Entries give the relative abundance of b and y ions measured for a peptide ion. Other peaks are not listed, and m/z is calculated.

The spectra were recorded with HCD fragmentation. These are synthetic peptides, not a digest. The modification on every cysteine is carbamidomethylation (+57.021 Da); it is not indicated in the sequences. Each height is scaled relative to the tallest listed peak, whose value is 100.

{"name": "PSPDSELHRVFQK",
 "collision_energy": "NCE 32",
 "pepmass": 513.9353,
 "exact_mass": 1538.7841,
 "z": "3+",
 "peaks": [[147.11, 9, "y1"], [185.09, 36, "b2"], [261.16, 1, "y4^2+"], [275.17, 3, "y2"], [282.14, 1, "b3"], [397.17, 1, "b4"], [407.74, 2, "y6^2+"], [422.24, 5, "y3"], [464.28, 3, "y7^2+"], [510.25, 1, "b9^2+"], [521.31, 2, "y4"], [528.80, 1, "y8^2+"], [559.78, 1, "b10^2+"], [572.32, 21, "y9^2+"], [629.83, 13, "y10^2+"], [633.32, 1, "b11^2+"], [677.41, 5, "y5"], [678.36, 100, "y11^2+"], [697.35, 2, "b12^2+"], [721.87, 39, "y12^2+"], [814.47, 6, "y6"], [927.55, 3, "y7"], [1143.63, 2, "y9"], [1258.65, 1, "y10"]]}

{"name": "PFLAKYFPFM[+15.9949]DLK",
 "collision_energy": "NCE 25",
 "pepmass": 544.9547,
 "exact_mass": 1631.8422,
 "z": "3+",
 "peaks": [[147.11, 14, "y1"], [245.13, 52, "b2"], [260.20, 87, "y2"], [358.21, 19, "b3"], [360.71, 6, "b6^2+"], [383.69, 48, "y6^2+"], [429.25, 13, "b4"], [434.24, 37, "b7^2+"], [457.23, 11, "y7^2+"], [482.77, 5, "b8^2+"], [522.26, 6, "y4"], [538.76, 2, "y8^2+"], [556.30, 2, "b9^2+"], [557.34, 12, "b5"], [602.81, 11, "y9^2+"], [629.82, 4, "b10^2+"], [638.33, 26, "y10^2+"], [669.33, 12, "y5"], [687.33, 74, "b11^2+"], [694.87, 93, "y11^2+"], [720.41, 13, "b6"], [743.88, 3, "b12^2+"], [766.38, 100, "y6"], [768.40, 85, "y12^2+"], [867.48, 26, "b7"], [913.45, 19, "y7"], [1076.51, 15, "y8"], [1204.61, 1, "y9"], [1275.64, 1, "y10"]]}

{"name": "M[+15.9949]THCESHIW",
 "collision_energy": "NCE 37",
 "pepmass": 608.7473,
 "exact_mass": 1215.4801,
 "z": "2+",
 "peaks": [[205.10, 61, "y1"], [249.09, 13, "b2"], [318.18, 36, "y2"], [381.63, 16, "b6^2+"], [386.15, 23, "b3"], [450.16, 50, "b7^2+"], [455.24, 7, "y3"], [484.71, 12, "y7^2+"], [506.70, 3, "b8^2+"], [535.23, 7, "y8^2+"], [542.27, 4, "y4"], [546.18, 14, "b4"], [671.31, 3, "y5"], [675.22, 39, "b5"], [762.25, 100, "b6"], [831.35, 12, "y6"], [899.31, 34, "b7"], [968.40, 12, "y7"]]}

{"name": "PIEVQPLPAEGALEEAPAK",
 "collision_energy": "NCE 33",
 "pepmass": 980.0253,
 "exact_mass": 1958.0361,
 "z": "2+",
 "peaks": [[147.11, 6, "y1"], [211.14, 42, "b2"], [315.20, 25, "y3"], [340.19, 100, "b3"], [386.24, 11, "y4"], [439.26, 36, "b4"], [515.28, 6, "y5"], [567.31, 21, "b5"], [591.80, 4, "y12^2+"], [644.33, 7, "y6"], [664.37, 6, "b6"], [757.41, 5, "y7"], [777.45, 5, "b7"], [828.45, 3, "y8"], [885.47, 10, "y9"], [1014.51, 4, "y10"], [1182.60, 38, "y12"], [1295.68, 4, "y13"], [1392.74, 50, "y14"]]}

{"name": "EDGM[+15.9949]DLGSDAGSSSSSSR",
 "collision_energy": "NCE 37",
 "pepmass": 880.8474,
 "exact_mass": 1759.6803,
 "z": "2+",
 "peaks": [[175.12, 9, "y1"], [245.08, 1, "b2"], [262.15, 5, "y2"], [302.10, 8, "b3"], [349.18, 7, "y3"], [436.22, 9, "y4"], [449.13, 4, "b4"], [523.25, 11, "y5"], [564.16, 3, "b5"], [610.28, 15, "y6"], [677.24, 1, "b6"], [697.31, 10, "y7"], [754.33, 33, "y8"], [825.37, 59, "y9"], [940.40, 26, "y10"], [1027.43, 29, "y11"], [1084.45, 100, "y12"], [1197.53, 25, "y13"], [1312.56, 16, "y14"]]}

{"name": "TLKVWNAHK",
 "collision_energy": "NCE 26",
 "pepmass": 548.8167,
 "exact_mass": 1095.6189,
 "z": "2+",
 "peaks": [[147.11, 16, "y1"], [215.14, 18, "b2"], [284.17, 10, "y2"], [343.23, 9, "b3"], [355.21, 4, "y3"], [441.75, 100, "y7^2+"], [442.30, 20, "b4"], [469.25, 9, "y4"], [475.76, 10, "b8^2+"], [498.29, 16, "y8^2+"], [628.38, 2, "b5"], [655.33, 50, "y5"], [754.40, 66, "y6"], [813.46, 7, "b7"], [882.49, 53, "y7"], [950.52, 13, "b8"]]}

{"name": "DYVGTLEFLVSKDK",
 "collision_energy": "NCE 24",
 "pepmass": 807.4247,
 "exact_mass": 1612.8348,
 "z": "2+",
 "peaks": [[147.11, 9, "y1"], [262.14, 13, "y2"], [279.10, 85, "b2"], [378.17, 28, "b3"], [390.23, 6, "y3"], [435.19, 11, "b4"], [477.27, 36, "y4"], [536.24, 13, "b5"], [576.34, 16, "y5"], [590.33, 5, "y10^2+"], [618.85, 45, "y11^2+"], [649.32, 8, "b6"], [668.38, 100, "y12^2+"], [689.42, 16, "y6"], [749.91, 31, "y13^2+"], [778.36, 12, "b7"], [836.49, 30, "y7"], [925.43, 7, "b8"], [965.53, 47, "y8"], [1038.51, 8, "b9"], [1078.61, 32, "y9"], [1137.58, 7, "b10"], [1179.66, 20, "y10"], [1236.68, 95, "y11"], [1335.75, 19, "y12"], [1467.74, 5, "b13"]]}

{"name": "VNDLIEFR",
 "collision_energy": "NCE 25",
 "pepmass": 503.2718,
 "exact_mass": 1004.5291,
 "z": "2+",
 "peaks": [[175.12, 5, "y1"], [214.12, 39, "b2"], [282.66, 1, "y4^2+"], [322.19, 24, "y2"], [329.15, 49, "b3"], [339.20, 1, "y5^2+"], [396.72, 1, "y6^2+"], [442.23, 13, "b4"], [451.23, 59, "y3"], [453.74, 4, "y7^2+"], [555.31, 3, "b5"], [564.31, 93, "y4"], [677.40, 37, "y5"], [684.36, 1, "b6"], [792.43, 100, "y6"], [906.47, 48, "y7"]]}

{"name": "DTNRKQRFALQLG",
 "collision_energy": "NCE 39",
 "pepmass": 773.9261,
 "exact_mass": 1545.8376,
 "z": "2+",
 "peaks": [[189.12, 12, "y2"], [217.08, 14, "b2"], [317.18, 7, "y3"], [450.24, 9, "b7^2+"], [487.23, 12, "b4"], [559.30, 10, "b9^2+"], [608.87, 8, "y10^2+"], [615.84, 17, "b10^2+"], [665.89, 15, "y11^2+"], [679.87, 17, "b11^2+"], [716.41, 100, "y12^2+"], [804.47, 7, "y7"], [932.53, 10, "y8"], [1060.63, 24, "y9"]]}